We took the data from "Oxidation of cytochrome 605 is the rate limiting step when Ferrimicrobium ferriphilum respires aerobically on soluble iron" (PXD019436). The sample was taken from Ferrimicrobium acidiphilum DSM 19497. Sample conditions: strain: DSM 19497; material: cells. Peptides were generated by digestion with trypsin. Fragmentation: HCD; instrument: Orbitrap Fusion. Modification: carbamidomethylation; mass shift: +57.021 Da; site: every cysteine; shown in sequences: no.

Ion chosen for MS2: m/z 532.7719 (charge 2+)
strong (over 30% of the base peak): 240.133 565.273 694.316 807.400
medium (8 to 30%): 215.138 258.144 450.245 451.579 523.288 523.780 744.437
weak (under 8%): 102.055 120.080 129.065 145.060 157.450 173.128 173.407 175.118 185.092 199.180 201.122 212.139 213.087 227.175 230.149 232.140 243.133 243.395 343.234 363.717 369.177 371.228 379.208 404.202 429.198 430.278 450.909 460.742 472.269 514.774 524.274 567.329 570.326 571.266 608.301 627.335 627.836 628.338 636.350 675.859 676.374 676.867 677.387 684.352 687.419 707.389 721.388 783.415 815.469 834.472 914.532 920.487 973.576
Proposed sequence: GSILEDAFGR - high
Molecular formula: C46H73N13O16 | Theoretical neutral mass: 1063.5298 Da | Precursor mass error: -0.5 ppm | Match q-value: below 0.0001 | Organism: Ferrimicrobium acidiphilum | Order not fixed by the main ion series: G1-S2
Annotated peaks:
102.055	immonium E
120.080	immonium F
145.060	b2
173.128	SI-CO internal
175.118	y1
199.180	IL-CO internal
201.122	SI internal
215.138	LE-CO internal
227.175	IL internal
230.149	a3
232.140	y2
240.133	b3-H2O
243.133	LE internal
258.144	b3
343.234	a4
371.228	b4
379.208	y3
404.202	y7++
429.198	LEDA internal
450.245	y4
460.742	y8++
565.273	y5
694.316	y6
807.400	y7
920.487	y8